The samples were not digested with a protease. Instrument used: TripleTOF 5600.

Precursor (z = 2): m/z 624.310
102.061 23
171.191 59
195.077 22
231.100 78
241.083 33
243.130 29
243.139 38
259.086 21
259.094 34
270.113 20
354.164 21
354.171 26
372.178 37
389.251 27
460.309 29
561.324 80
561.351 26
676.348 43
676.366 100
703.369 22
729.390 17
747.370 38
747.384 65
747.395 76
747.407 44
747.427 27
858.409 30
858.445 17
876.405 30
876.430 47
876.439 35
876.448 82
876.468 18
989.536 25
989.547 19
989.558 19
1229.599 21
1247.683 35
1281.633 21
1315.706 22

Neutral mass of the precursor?
Result 1246.605 Da; calc: (m/z − 1.00728) × 2.

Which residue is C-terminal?
L/I, leucine or isoleucine.

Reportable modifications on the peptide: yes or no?
No, none to report.

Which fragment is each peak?
389.25 y3, 676.37 y6, 747.40 y7, 876.44 y8, 989.54 y9, 259.09 b2, 372.18 b3, 729.39 y7-H2O, 858.45 y8-H2O, 241.08 b2-H2O, 354.16 b3-H2O, 231.10 a2

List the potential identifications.
EELEADTARTL
Match confidence: firm, 99%

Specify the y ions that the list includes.
y3, y6, y7, y8 and y9.

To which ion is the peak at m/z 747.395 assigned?
The signal at m/z 747.395 corresponds to y7, namely the last 7 residues (ADTARTL), charge 1+.